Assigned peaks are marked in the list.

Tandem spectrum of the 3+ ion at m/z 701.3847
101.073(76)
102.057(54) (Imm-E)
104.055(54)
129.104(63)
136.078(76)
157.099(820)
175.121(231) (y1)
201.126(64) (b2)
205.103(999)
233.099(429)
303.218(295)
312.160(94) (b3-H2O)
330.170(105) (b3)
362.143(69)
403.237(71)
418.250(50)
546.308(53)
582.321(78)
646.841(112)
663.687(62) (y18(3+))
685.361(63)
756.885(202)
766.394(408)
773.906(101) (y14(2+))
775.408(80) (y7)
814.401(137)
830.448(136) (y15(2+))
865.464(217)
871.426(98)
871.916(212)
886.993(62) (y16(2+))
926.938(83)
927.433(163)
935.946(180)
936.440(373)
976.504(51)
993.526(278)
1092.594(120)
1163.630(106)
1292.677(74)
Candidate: LSEIIDNKNTAKDEVSLGR
Conf.: fairly high
Also possible: none found
Modified residues: none
Formula: C88H152N26O33
Theoretical neutral mass: 2101.1015 Da
Bonds covered: 7 of 18
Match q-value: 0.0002
Taxon: Carnobacterium divergens
Neutral mass: 2101.132 Da
Probably co-isolated: TMENDGYEAVQVGYQDKR (3+), giving b2 233.099, y2 303.218, b3 362.143, y4 546.308, y6 766.394, y7 865.464, y8 993.526, y9 1092.594, y10 1163.630, y11 1292.677

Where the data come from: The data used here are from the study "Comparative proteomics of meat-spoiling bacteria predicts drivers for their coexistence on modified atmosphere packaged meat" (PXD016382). Experimental condition: material: bacterial cells; medium: meat simulation medium; time: exponential growth phase. The protease used was trypsin. The fragmentation method was HCD, and the measurements were made on Q Exactive HF-X.